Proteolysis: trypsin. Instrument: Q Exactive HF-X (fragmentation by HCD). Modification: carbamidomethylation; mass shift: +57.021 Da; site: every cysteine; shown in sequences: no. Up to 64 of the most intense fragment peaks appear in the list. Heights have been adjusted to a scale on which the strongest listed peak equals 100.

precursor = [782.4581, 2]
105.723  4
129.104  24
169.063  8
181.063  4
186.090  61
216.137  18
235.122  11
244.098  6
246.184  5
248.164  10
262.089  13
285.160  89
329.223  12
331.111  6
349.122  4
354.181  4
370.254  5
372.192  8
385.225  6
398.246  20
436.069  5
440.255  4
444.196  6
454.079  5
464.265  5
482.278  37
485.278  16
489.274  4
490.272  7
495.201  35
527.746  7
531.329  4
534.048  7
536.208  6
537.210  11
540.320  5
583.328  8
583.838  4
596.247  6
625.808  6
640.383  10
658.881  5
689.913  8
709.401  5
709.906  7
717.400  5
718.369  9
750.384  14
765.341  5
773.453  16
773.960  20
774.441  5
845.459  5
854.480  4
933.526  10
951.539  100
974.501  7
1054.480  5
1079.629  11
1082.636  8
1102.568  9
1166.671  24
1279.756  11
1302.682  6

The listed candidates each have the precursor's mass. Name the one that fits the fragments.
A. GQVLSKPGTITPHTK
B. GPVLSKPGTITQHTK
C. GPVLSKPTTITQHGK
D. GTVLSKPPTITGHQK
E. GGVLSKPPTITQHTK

A, peptide GQVLSKPGTITPHTK. Series b and y, matched ions: 20 for A, 4 for B, 1 for C, 1 for D and 4 for E.

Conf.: almost certain
Marked peaks:
| m/z | ion |
|---|---|
| 129.104 | y1-H2O |
| 169.063 | b2-NH3 |
| 186.090 | b2 |
| 216.137 | internal-SK |
| 235.122 | internal-PH |
| 248.164 | y2 |
| 285.160 | b3 |
| 329.223 | internal-LSK |
| 385.225 | y3 |
| 398.246 | b4 |
| 464.265 | y4-H2O |
| 482.278 | y4 |
| 485.278 | b5 |
| 540.320 | y10 2+ |
| 583.328 | y5 |
| 583.838 | y11 2+ |
| 640.383 | y12 2+ |
| 658.881 | b13 2+ |
| 689.913 | y13 2+ |
| 709.401 | b14 2+ |
| 709.906 | b14 2+ M+1 |
| 773.453 | precursor-H2O 2+ |
| 773.960 | precursor-H2O 2+ M+1 |
| 854.480 | y8 |
| 933.526 | y9-H2O |
| 951.539 | y9 |
| 1079.629 | y10 |
| 1082.636 | b11 |
| 1166.671 | y11 |
| 1279.756 | y12 |
Looks chimeric with: NM(ox)SIQEQADEVRK [z=2] - b2 262.089, b3 349.122, y4 531.329, y6 717.400, y7 845.459, y8 974.501, y9 1102.568, y11 1302.682